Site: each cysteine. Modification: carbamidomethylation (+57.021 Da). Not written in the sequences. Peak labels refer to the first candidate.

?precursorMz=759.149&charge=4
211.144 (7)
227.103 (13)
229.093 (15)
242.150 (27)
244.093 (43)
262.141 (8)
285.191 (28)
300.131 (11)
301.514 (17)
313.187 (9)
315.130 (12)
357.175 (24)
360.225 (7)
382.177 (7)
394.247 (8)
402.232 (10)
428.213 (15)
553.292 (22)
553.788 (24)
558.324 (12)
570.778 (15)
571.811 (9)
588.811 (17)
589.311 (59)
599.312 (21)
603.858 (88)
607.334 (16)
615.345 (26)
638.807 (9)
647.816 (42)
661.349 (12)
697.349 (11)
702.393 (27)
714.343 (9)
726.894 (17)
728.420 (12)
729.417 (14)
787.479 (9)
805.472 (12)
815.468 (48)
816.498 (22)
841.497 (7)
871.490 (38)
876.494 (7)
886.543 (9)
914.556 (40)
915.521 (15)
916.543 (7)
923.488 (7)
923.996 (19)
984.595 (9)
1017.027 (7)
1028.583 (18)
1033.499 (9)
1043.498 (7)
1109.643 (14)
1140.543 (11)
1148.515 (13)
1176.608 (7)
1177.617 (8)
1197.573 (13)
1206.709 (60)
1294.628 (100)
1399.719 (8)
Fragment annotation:
y12 1294.63
b5 589.31
b7 815.47
int. ADG 244.09
y12^2 647.82
b8 914.56
int. GAL 242.15
b6 702.39
int. DGAL 357.18
y5 599.31
b9 1028.58
b11^2 607.33
y10^2 570.78
y11 1197.57
int. AADG 315.13
y10 1140.54
int. NNA 300.13
y13^2 697.35
y12-18^2 638.81
a7 787.48
y6 714.34
b10^2 571.81
a8 886.54
y2 262.14
b13 1399.72
y9 1043.50
Best hit: FGRLDILVNNAADGALVPGPEVTDSHLDK
Confidence in the match: 99%
Competing matches: none
Elemental formula: C133H213N37O44
Calculated monoisotopic mass: 3032.5567 Da
Matched intensity: 49%
Precursor neutral mass: 3032.567 Da
Residues whose order the peaks leave open: F1-D5, A12-D13, G14-L16, E21-T23, S25-L27, D28-K29

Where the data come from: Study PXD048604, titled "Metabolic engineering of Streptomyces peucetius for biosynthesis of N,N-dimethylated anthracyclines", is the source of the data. The sample was obtained from Streptomyces peucetius subsp. caesius. Proteolysis was carried out with trypsin. Tandem mass spectra were obtained on Q Exactive HF by means of HCD fragmentation.